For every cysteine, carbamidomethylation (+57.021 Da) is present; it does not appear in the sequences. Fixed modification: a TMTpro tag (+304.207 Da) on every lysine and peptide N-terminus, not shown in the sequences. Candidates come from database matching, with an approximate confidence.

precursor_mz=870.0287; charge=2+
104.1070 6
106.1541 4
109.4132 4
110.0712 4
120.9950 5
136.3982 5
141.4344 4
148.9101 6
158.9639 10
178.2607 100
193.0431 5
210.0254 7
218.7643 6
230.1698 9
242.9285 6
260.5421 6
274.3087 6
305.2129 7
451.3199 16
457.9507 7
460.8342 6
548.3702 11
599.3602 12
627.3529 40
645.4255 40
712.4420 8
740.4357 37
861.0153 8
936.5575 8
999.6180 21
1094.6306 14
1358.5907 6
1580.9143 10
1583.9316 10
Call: GQHLPVSAPPK
Certainty: 99%
Runners-up: none found
Elemental formula: C67[13C]14H133N17[15N]4O20
Explained intensity: 50%
Bond coverage: 6 of 10
Protein's organism: Mus musculus
Neutral mass: 1738.043 Da
Fragment ions:
104.1070 6 n/a
106.1541 4 n/a
109.4132 4 n/a
110.0712 4 H immonium
120.9950 5 n/a
136.3982 5 n/a
141.4344 4 n/a
148.9101 6 n/a
158.9639 10 n/a
178.2607 100 n/a
193.0431 5 n/a
210.0254 7 n/a
218.7643 6 n/a
230.1698 9 n/a
242.9285 6 n/a
260.5421 6 n/a
274.3087 6 n/a
305.2129 7 whole tag
451.3199 16 y1
457.9507 7 n/a
460.8342 6 n/a
548.3702 11 y2
599.3602 12 a3
627.3529 40 b3
645.4255 40 y3
712.4420 8 a4
740.4357 37 b4
861.0153 8 precursor-H2O^2
936.5575 8 b6
999.6180 21 y7
1094.6306 14 b8
1358.5907 6 n/a
1580.9143 10 n/a
1583.9316 10 n/a

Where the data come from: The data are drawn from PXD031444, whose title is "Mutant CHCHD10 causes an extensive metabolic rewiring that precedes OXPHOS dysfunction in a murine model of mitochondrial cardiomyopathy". Derived from Mus musculus. The sample: material: heart. Digestion protease: trypsin. Which instrument and fragmentation? Orbitrap Fusion Lumos and HCD.